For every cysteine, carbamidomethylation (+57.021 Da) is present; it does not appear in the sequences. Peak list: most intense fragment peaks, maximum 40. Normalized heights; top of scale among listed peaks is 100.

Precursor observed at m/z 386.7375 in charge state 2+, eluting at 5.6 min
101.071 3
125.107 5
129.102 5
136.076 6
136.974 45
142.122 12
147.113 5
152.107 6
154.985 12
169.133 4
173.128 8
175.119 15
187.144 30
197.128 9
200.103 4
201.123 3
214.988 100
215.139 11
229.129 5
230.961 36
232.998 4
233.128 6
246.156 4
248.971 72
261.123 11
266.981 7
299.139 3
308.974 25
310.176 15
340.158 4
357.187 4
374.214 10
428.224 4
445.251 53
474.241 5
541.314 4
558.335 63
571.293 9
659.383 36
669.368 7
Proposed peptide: LTIAQAR
Est. probability: 0.99
Other candidates: none in contention
Mods: none
Molecular formula: C33H61N11O10
Theoretical neutral mass: 771.4603 Da
Mass error: +0.2 ppm
Matched intensity: 37%
Cleavages seen: 6 of 6
Precursor neutral mass: 771.460 Da
What each peak is:
175.119  y1
246.156  y2
374.214  y3
445.251  y4
558.335  y5
659.383  y6
215.139  b2
229.129  y2-NH3
357.187  y3-NH3
428.224  y4-NH3
541.314  y5-NH3
197.128  b2-H2O
187.144  a2
101.071  imm Q

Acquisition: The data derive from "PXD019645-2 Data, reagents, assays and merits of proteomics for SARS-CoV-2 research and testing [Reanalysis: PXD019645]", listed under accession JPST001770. Digestion was done with trypsin. MS used: Orbitrap Fusion Lumos.